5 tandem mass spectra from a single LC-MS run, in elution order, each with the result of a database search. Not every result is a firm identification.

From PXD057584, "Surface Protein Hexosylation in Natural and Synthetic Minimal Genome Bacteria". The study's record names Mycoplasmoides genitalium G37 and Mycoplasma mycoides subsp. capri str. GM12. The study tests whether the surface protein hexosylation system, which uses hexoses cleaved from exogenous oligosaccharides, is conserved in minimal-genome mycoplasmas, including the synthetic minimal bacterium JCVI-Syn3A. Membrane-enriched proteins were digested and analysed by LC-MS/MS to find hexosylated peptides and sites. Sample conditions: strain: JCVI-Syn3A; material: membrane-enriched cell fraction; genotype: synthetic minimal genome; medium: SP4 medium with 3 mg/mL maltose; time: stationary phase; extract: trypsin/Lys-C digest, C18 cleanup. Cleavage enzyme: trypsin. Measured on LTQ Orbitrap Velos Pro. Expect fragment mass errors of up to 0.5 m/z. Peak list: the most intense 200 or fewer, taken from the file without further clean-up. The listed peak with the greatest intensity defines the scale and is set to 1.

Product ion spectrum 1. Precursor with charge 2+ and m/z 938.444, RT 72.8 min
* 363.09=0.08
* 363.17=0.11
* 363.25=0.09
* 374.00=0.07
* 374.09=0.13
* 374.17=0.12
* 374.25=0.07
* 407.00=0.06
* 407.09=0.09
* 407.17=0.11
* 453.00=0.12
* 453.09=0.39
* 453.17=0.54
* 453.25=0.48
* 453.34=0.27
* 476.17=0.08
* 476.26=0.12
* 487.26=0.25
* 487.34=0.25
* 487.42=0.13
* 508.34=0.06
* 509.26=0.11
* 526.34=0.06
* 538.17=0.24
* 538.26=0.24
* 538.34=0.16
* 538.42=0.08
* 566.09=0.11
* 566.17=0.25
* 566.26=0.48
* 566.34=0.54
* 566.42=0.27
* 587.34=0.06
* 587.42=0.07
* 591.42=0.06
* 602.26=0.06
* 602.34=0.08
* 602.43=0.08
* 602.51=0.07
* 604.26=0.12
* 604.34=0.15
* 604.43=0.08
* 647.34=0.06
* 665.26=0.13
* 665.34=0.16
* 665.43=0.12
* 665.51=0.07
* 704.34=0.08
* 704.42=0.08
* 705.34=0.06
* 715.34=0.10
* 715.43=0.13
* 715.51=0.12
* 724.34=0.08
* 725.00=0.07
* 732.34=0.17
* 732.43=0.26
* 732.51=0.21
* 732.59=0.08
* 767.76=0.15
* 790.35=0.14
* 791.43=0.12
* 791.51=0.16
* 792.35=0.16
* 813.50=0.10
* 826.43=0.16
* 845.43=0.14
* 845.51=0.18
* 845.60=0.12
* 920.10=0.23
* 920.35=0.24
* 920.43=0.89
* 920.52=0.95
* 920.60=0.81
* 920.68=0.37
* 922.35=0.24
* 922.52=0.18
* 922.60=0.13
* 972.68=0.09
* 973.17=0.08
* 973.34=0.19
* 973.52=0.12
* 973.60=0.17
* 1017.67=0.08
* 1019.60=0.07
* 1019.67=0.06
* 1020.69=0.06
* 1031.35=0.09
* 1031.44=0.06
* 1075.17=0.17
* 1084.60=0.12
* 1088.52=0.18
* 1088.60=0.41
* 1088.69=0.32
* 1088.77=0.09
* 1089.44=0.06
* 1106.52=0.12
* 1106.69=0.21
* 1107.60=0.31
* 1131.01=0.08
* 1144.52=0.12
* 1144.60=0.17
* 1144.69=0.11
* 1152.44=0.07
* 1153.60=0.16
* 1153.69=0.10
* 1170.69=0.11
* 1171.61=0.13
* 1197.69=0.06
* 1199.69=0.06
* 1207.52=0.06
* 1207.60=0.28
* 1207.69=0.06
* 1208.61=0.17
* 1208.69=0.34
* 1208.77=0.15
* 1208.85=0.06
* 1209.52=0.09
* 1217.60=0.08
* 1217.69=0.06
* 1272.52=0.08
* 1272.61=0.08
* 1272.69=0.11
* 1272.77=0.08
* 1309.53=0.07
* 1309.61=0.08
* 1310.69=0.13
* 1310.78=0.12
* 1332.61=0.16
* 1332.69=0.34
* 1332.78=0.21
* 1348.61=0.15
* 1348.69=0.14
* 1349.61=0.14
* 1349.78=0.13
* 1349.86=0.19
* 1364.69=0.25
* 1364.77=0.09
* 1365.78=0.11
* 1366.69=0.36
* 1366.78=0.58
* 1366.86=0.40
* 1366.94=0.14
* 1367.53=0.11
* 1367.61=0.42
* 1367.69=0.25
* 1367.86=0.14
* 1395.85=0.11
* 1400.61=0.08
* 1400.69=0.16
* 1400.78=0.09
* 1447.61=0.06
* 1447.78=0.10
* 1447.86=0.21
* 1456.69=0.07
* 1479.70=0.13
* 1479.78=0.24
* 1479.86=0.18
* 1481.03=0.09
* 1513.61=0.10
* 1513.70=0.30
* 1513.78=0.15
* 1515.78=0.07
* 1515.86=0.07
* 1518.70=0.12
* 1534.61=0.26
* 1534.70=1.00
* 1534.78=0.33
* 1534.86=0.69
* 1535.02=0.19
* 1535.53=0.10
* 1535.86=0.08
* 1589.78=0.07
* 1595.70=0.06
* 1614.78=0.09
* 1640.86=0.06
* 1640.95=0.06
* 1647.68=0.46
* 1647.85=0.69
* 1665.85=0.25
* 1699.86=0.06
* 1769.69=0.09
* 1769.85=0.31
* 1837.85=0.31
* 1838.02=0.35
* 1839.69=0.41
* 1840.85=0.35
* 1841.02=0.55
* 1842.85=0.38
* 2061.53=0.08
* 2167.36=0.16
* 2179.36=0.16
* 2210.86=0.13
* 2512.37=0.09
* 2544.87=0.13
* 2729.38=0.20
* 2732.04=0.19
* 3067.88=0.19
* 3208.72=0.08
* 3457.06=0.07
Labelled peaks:
* 363.17 = y3 +TDK
* 476.26 = y4 +I
* 604.34 = y5 +Q
* 732.43 = y6 +Q
* 845.51 = y7 +I
* 973.60 = y8 +Q
* 487.26 = y8^2
* 1088.60 = y9 +D
* 1217.60 = y10 +E
* 1332.69 = y11 +N[Deamidated]
* 1447.78 = y12 +D
* 724.34 = y12^2
* 1534.70 = y13 +S
* 1647.85 = y14 +I
* 1031.35 = b9
* 1144.60 = b10 +I
* 1272.69 = b11 +Q
* 1400.69 = b12 +Q
* 1513.70 = b13 +I
* 1614.78 = b14 +T
* 587.42 = y5-NH3
* 1199.69 = y10-H2O
* 526.34 = b5-H2O
* 715.34 = y6-NH3 or y12-H2O^2
Assignment: DLISDN[Deamidated]EDQIQQITDK, very likely
Formula: C77H126N20O34

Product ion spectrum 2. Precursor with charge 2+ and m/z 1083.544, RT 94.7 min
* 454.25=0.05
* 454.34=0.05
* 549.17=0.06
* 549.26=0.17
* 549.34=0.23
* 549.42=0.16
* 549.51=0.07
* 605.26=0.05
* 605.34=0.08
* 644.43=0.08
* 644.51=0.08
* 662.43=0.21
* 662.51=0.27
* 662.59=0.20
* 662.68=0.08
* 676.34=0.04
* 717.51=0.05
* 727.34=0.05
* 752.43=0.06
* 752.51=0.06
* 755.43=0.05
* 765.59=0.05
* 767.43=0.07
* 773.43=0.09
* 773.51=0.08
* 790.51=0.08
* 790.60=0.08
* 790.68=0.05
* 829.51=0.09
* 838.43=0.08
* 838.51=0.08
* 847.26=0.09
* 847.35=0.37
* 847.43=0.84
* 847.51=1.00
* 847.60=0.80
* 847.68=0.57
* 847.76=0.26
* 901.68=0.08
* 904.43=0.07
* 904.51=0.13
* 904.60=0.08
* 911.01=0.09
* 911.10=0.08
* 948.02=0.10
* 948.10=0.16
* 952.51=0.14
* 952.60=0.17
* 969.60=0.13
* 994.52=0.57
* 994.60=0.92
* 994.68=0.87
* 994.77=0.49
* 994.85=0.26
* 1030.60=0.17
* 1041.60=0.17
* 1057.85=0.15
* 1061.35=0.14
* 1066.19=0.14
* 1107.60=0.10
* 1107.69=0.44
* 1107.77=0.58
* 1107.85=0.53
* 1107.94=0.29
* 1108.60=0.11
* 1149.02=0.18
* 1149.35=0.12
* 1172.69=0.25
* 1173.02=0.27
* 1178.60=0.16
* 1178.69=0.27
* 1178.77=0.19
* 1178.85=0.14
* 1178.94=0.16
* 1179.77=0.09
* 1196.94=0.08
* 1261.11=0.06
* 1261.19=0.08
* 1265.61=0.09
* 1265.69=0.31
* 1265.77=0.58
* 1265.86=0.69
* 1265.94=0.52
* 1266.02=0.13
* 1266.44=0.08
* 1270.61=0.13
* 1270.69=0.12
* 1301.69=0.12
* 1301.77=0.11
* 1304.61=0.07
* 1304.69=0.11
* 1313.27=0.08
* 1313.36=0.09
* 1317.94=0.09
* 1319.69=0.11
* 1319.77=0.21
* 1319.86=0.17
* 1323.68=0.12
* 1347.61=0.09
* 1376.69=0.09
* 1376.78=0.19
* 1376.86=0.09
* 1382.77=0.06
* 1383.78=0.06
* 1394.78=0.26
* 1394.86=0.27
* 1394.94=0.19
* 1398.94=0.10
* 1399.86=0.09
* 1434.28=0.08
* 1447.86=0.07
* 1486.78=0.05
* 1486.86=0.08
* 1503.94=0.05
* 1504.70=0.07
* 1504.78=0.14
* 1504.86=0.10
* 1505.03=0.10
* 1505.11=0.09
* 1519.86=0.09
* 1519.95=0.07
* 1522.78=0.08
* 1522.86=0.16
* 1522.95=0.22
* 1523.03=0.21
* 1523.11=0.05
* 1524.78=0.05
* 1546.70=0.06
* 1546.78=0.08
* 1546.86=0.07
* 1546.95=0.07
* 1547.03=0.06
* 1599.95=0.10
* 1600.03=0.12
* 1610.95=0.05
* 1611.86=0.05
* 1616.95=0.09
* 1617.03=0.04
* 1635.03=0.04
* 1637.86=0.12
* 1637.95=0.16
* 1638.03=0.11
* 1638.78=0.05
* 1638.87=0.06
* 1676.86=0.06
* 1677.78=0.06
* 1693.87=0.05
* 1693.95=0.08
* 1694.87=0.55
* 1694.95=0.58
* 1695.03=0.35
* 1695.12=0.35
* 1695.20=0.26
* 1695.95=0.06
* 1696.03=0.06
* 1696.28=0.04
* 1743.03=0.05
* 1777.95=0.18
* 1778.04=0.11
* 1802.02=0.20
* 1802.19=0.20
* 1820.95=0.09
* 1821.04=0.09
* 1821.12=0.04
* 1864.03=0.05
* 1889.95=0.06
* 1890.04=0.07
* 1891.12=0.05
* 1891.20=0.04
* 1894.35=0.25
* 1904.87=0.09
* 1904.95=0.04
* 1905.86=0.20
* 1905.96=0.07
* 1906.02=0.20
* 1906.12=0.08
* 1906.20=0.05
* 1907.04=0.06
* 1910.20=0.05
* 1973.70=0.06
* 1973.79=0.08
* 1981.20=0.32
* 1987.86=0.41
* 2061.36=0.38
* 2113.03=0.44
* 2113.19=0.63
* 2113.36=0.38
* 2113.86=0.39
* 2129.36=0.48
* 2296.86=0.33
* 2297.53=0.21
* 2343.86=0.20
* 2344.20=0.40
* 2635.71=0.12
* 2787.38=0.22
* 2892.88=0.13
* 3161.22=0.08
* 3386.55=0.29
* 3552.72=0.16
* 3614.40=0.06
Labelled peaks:
* 549.34 = y4
* 662.51 = y5 +L
* 790.60 = y6 +Q
* 847.51 = y7 +G
* 994.60 = y8 +F
* 1107.77 = y9 +L
* 1178.69 = y10 +A
* 1265.86 = y11 +S
* 1394.86 = y12 +Q[Deamidated]
* 1522.95 = y13 +Q
* 1637.95 = y14 +D
* 1694.95 = y15 +G
* 904.51 = y16^2 +I
* 948.10 = y17^2 +S
* 901.68 = b9
* 1172.69 = b12 +SAL
* 1319.77 = b13 +F
* 1376.78 = b14 +G
* 1504.78 = b15 +Q
* 1777.95 = b17 +LC[Carbamidomethyl]
* 773.43 = y6-NH3
* 829.51 = y7-H2O
* 1676.86 = y15-H2O
* 454.25 = b5-H2O
* 755.43 = b8-NH3
* 1041.60 = b11-H2O
* 1301.69 = b13-H2O
* 1486.86 = b15-H2O
* 1600.03 = b16-H2O
* 1677.78 = y15-H2O iso1
Assignment: IASSIGDQQ[Deamidated]SALFGQLC[Carbamidomethyl]LEK, likely; IASSIGDQ[Deamidated]QSALFGQLC[Carbamidomethyl]LEK, long shot
The doubt is over which residue is modified.

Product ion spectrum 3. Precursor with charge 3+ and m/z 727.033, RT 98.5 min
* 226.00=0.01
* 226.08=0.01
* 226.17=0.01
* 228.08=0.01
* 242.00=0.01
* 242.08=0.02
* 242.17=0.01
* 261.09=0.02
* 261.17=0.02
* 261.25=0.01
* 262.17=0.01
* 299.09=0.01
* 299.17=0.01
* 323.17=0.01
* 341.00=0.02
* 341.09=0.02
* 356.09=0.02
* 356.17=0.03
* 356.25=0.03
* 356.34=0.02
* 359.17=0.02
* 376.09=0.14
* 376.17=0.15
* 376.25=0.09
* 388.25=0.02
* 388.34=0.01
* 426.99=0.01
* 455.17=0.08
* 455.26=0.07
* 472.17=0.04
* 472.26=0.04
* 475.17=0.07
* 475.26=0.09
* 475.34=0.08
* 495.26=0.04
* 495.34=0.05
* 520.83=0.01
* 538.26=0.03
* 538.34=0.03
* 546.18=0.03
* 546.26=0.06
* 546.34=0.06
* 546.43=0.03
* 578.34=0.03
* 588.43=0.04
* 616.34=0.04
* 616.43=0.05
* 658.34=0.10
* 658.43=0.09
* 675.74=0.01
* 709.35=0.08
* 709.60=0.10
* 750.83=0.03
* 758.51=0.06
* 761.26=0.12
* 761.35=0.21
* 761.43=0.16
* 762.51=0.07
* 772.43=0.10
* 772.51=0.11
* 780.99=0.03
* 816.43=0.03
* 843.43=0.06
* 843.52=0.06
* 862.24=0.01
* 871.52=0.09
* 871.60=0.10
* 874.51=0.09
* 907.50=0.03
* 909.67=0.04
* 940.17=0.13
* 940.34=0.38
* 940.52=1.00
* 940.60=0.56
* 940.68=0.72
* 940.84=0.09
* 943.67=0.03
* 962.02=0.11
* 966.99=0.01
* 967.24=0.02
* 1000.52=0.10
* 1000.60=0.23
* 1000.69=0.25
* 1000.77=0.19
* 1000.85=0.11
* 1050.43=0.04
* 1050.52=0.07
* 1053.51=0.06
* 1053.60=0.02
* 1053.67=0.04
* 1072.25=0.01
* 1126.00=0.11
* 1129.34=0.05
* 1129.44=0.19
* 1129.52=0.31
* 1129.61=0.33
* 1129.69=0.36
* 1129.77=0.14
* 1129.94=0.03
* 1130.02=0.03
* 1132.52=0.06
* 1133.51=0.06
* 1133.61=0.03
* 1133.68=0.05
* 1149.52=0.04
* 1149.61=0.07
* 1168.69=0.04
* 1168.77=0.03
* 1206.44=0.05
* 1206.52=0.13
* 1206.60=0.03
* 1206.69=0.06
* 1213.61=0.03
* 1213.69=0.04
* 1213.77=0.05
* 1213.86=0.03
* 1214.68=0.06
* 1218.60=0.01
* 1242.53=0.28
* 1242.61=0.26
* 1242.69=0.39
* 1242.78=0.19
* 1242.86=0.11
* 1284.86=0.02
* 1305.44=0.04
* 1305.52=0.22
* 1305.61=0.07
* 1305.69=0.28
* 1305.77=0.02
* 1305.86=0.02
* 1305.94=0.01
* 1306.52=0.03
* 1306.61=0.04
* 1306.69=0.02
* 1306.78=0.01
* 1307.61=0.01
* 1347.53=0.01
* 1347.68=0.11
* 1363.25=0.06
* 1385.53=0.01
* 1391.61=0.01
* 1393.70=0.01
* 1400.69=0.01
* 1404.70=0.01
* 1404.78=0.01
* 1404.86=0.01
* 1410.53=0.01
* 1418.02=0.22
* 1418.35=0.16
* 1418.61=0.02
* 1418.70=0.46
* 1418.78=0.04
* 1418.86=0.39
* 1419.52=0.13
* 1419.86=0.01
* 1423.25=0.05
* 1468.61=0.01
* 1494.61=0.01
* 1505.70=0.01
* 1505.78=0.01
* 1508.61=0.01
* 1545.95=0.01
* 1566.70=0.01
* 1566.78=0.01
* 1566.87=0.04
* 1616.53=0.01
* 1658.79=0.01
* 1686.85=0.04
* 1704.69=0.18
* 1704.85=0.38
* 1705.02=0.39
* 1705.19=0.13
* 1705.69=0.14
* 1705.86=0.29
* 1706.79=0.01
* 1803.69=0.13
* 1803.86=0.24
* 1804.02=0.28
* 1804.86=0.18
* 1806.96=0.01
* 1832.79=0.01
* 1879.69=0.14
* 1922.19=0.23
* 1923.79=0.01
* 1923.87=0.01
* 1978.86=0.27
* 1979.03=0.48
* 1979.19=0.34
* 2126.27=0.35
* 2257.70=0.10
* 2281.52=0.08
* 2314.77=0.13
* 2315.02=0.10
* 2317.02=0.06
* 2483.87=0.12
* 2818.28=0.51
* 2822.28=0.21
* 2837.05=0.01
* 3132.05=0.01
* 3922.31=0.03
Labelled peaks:
* 376.17 = y3 +NN[Deamidated]K
* 475.26 = y4 +V
* 546.34 = y5 +A
* 761.35 = y7 +SQ
* 874.51 = y8 +I
* 1129.69 = y11 +VGV
* 658.34 = y13^2 +DA
* 1979.03 = y19
* 1050.52 = b10
* 1149.61 = b11 +V
* 1206.52 = b12 +G
* 1305.69 = b13 +V
* 1418.70 = b14 +I
* 1505.78 = b15 +S
* 1705.02 = b17 +QA
* 1804.02 = b18 +V
* 1132.52 = b11-NH3
* 1686.85 = b17-H2O
* 1804.86 = b18 iso1
Assignment: TVSLNDAYDAVGVISQAVNN[Deamidated]K, long shot; TVSLNDAYDAVGVISQAVN[Deamidated]NK, long shot
The doubt is over which residue is modified.

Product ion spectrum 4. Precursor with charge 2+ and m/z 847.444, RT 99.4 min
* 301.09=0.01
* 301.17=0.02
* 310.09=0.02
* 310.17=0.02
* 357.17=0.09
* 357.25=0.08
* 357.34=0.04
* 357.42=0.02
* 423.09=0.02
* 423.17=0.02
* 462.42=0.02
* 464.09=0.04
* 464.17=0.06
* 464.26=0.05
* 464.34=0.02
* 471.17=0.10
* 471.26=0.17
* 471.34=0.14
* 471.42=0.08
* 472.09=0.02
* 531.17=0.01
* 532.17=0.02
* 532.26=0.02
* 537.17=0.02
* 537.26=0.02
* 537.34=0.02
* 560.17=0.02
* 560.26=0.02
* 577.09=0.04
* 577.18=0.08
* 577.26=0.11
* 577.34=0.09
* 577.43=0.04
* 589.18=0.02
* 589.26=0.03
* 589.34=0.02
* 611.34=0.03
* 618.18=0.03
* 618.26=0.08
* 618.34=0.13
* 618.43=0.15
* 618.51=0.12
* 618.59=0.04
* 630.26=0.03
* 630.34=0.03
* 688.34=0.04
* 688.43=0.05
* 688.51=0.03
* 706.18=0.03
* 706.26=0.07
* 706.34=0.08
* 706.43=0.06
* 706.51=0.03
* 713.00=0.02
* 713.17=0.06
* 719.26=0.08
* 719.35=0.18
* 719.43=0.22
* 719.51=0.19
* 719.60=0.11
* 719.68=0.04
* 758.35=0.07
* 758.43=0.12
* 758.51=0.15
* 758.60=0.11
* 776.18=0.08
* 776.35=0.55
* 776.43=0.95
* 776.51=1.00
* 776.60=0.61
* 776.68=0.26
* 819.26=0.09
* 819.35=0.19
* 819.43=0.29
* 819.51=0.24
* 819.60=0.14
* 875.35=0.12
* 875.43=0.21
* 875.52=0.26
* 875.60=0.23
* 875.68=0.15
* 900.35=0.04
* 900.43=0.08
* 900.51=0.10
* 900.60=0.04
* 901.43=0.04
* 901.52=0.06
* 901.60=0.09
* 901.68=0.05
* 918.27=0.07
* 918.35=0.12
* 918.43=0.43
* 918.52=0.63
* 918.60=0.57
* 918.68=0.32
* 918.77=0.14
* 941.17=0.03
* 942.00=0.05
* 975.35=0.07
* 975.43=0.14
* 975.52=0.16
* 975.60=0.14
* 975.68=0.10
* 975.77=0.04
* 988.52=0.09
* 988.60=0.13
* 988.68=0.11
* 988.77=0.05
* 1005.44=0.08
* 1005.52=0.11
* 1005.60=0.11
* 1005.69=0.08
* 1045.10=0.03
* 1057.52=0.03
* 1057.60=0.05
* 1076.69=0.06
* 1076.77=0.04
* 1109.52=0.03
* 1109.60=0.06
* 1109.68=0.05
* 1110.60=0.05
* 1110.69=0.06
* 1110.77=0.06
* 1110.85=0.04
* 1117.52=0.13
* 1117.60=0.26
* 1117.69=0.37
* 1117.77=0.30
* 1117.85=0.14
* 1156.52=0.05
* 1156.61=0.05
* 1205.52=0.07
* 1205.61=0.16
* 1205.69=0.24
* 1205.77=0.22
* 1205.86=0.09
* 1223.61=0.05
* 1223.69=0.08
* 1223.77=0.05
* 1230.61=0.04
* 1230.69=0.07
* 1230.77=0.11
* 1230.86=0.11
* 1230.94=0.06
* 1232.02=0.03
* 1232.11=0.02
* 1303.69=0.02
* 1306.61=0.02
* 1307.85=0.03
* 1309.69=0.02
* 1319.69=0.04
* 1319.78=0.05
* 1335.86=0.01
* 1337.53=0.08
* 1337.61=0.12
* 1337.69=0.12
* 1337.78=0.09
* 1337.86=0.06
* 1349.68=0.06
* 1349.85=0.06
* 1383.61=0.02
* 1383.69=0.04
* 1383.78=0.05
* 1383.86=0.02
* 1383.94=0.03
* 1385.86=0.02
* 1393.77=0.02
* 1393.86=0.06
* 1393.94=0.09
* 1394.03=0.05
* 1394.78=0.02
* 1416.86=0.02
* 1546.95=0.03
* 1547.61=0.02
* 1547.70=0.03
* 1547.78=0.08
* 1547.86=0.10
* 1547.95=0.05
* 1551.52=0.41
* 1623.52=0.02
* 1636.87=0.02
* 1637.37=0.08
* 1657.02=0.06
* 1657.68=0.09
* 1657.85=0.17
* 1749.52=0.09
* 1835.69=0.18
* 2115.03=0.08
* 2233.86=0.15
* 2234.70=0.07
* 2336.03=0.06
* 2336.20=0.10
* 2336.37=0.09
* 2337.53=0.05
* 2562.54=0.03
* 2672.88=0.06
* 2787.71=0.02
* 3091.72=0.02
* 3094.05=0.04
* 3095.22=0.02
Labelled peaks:
* 357.17 = y3 +PLK
* 471.26 = y4 +N
* 618.43 = y5 +F
* 719.43 = y6 +T
* 776.51 = y7 +G
* 875.52 = y8 +V
* 988.60 = y9 +L
* 1117.69 = y10 +E
* 1230.77 = y11 +I
* 1393.94 = y12 +Y
* 301.17 = b3 +N[Deamidated]GQ
* 464.17 = b4 +Y
* 577.26 = b5 +I
* 706.34 = b6 +E
* 819.43 = b7 +L
* 918.52 = b8 +V
* 975.52 = b9 +G
* 1076.69 = b10 +T
* 1223.69 = b11 +F
* 1337.69 = b12 +N
* 1547.86 = b14 +PL
* 758.51 = y7-H2O
* 560.26 = b5-NH3
* 688.43 = b6-H2O
* 900.51 = b8-H2O
* 1205.69 = b11-H2O
* 1319.78 = b12-H2O
* 1416.86 = b13-H2O
* 1309.69 = a12
Assignment: N[Deamidated]GQYIELVGTFNPLK, very likely; NGQ[Deamidated]YIELVGTFNPLK, long shot
The doubt is over which residue is modified.
Formula: C78H120N18O24

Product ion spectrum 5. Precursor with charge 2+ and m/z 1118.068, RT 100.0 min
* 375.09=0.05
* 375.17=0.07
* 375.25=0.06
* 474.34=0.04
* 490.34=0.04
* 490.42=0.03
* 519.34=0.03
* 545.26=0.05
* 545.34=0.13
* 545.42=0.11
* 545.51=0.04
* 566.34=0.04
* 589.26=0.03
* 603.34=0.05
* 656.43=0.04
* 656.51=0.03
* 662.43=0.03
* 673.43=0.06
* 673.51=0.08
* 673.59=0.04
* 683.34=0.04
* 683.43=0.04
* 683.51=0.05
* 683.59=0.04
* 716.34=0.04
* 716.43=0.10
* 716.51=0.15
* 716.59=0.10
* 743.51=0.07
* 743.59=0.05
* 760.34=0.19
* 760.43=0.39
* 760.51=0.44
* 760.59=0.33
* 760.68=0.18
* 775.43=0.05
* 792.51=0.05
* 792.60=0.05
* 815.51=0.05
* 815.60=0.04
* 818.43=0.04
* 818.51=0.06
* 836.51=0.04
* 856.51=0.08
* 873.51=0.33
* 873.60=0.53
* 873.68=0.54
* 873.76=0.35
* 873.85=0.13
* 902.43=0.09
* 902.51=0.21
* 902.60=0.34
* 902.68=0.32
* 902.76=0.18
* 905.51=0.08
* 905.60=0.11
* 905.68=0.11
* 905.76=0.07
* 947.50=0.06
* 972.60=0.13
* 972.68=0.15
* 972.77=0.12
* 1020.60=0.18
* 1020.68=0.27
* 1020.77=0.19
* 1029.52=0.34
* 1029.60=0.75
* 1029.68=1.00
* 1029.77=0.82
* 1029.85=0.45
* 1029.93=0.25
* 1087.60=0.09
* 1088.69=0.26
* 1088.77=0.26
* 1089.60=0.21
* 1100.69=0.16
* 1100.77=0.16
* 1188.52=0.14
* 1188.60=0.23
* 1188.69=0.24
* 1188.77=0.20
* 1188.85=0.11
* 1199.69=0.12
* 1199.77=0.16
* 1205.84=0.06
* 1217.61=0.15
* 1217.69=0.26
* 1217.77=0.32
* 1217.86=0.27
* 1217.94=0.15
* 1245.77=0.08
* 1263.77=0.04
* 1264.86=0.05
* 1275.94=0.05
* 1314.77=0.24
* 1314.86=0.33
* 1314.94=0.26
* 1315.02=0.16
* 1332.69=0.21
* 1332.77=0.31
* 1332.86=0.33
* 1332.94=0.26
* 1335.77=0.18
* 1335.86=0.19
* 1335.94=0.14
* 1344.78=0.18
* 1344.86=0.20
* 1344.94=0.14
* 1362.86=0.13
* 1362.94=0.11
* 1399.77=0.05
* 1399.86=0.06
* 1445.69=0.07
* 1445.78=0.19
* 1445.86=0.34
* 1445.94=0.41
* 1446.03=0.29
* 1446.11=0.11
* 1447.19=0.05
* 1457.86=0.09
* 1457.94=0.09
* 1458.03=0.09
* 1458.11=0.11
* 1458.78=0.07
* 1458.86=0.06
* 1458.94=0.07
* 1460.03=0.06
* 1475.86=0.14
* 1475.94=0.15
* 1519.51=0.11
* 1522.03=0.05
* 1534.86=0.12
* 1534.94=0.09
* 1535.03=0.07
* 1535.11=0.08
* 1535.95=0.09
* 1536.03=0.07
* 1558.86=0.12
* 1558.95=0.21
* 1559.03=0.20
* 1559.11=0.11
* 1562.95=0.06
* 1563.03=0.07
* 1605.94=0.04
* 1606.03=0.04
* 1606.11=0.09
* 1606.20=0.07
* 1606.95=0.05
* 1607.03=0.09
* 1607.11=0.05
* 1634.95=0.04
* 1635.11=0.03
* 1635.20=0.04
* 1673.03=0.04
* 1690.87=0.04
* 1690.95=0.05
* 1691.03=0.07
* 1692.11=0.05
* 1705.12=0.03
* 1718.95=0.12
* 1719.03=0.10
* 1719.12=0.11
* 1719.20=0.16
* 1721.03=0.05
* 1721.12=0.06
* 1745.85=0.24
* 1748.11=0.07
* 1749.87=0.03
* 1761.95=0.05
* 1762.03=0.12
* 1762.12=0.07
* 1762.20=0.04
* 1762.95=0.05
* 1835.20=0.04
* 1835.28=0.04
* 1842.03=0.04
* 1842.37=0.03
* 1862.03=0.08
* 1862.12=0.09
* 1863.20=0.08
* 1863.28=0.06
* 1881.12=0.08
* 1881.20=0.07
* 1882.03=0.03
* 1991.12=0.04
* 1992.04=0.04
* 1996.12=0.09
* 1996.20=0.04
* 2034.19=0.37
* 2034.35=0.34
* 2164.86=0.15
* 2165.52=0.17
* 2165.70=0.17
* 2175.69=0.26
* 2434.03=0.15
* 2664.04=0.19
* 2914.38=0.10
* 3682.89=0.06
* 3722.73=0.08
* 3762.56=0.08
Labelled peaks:
* 375.17 = y3 +NNK
* 474.34 = y4 +V
* 545.34 = y5 +A
* 673.51 = y6 +Q
* 760.51 = y7 +S
* 873.68 = y8 +I
* 972.68 = y9 +V
* 1029.68 = y10 +G
* 1199.77 = y12 +AV
* 1314.86 = y13 +D
* 1263.77 = b12
* 1362.86 = b13 +V
* 1475.94 = b14 +I
* 1563.03 = b15 +S
* 1691.03 = b16 +Q
* 1762.03 = b17 +A
* 656.43 = y6-NH3
* 743.51 = y7-NH3
* 856.51 = y8-NH3
* 1188.69 = b11-H2O
* 1245.77 = b12-H2O
* 1344.86 = b13-H2O
* 1457.86 = b14-H2O
* 1673.03 = b16-H2O
* 1534.86 = a15
* 1692.11 = b16 iso1
Assignment: [Carbamidomethyl]-TVSLNDAYDAVGVISQAVNNK, toss-up